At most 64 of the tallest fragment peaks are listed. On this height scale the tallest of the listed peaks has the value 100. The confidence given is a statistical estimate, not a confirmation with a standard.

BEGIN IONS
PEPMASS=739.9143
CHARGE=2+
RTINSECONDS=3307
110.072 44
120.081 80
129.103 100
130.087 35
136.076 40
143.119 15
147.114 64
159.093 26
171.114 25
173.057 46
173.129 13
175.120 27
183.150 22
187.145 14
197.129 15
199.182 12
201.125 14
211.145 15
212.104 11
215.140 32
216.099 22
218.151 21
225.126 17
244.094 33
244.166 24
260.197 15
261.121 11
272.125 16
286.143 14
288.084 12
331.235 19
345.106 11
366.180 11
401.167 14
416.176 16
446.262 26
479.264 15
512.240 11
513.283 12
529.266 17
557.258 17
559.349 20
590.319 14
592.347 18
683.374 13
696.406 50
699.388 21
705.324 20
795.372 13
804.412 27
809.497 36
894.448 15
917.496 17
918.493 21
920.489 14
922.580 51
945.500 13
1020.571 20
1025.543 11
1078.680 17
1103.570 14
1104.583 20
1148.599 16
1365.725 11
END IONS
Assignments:
110.072,imm(H)
129.103,y1-H2O
130.087,y1-NH3
143.119,a2
147.114,y1
171.114,b2
201.125,y2-NH3
218.151,y2
272.125,DGV internal
286.143,b3
288.084,GDD internal
331.235,y3
345.106,GDDG internal
366.180,HID internal
401.167,b4
446.262,y4
479.264,LHID internal
529.266,a6
557.258,b6
559.349,y5
683.374,y13(2+)
696.406,y6
809.497,y7
920.489,b9
922.580,y8
1148.599,b11
Hits:
1. LGDDGVLLHIDLAK (prob. 99%)
Mods: none | Formula: C66H111N17O21 | Calculated monoisotopic mass: 1477.8140 Da | Matched intensity: 47% | Bond coverage: 12 of 13 | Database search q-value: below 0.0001 | Observed mass: 1477.814 Da

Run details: Digestion protease: trypsin. Fragmentation = HCD.